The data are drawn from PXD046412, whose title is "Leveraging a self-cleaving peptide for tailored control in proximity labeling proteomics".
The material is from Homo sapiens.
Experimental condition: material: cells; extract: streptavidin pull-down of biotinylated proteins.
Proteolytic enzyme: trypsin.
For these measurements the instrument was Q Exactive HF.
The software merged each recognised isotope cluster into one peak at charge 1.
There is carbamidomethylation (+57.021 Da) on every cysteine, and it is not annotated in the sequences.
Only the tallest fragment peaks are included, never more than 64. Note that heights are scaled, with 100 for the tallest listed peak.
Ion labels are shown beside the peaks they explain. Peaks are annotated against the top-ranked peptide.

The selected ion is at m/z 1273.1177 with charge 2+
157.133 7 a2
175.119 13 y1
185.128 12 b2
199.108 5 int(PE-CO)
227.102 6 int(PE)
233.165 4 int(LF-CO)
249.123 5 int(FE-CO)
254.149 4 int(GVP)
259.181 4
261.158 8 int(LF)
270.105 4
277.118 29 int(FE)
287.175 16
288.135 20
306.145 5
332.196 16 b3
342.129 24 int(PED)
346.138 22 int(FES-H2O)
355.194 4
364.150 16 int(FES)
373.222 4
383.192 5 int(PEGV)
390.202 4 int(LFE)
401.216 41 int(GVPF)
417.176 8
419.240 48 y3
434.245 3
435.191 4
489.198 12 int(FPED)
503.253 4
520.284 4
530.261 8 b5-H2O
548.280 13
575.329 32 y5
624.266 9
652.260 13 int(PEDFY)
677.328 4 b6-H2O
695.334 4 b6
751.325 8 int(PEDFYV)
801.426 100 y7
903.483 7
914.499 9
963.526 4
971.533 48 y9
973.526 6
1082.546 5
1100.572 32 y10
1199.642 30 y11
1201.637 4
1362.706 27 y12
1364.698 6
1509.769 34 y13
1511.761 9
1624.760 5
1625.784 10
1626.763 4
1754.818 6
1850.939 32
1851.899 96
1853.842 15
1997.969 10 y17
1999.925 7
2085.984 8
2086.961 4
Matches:
1. ALFESFPEDFYVEGLPEGVPFR: near certain, 99%
Modified residues: none
Formula: C122H169N25O35
Monoisotopic mass: 2544.2213 Da
Precursor mass error: -0.2 ppm
Matched intensity: 65%
Backbone bonds with an ion: 13 of 21
Peptide ends: one end was not made by the enzyme
Residues whose order the peaks leave open: A1-L2, E4-S5, P7-D9, G14-L15, P16-E17, G18-V19, P20-F21